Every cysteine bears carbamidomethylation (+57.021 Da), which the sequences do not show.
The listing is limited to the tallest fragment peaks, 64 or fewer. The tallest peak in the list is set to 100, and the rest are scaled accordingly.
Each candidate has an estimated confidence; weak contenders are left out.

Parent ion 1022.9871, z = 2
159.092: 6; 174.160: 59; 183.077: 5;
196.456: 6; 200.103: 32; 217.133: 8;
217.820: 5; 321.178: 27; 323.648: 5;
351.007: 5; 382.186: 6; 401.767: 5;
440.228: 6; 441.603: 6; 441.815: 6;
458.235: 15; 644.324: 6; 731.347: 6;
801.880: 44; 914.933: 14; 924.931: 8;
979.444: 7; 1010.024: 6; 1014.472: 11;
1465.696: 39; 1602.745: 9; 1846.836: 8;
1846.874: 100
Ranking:
  AQPFHGTFLEWSWHSSK [high]
Calculated mass: 2043.9591 Da | Matched intensity: 28% | Backbone bonds with an ion: 4 of 16 | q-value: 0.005 | Protein match: Acetyl-CoA carboxylase (pod-2, H2L0M0) | Species: Caenorhabditis elegans | Precursor neutral mass: 2043.960 Da
Fragment matches: 200.103 [b2], 321.178 [y3], 458.235 [y4], 914.933 [y15-NH3^2], 1014.472 [p-NH3^2], 440.228 [y4-H2O], 731.347 [y6], 159.092 [immonium W], 382.186 [internal PFH], 183.077 [b2-NH3]

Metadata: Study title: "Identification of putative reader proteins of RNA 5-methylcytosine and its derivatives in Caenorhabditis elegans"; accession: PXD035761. The sample material stems from Caenorhabditis elegans. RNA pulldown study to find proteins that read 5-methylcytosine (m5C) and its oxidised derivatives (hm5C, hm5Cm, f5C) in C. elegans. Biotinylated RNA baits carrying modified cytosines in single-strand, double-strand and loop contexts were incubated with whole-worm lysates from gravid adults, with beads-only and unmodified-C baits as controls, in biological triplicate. Sample conditions: material: whole worm lysate, RNA bait pulldown; time: gravid adult; medium: NGM plates with E. coli HB101. Cleavage enzyme: trypsin. Acquisition was done on Q Exactive. Multiply charged fragments may be listed at their singly charged m/z, since the data were charge-deconvoluted.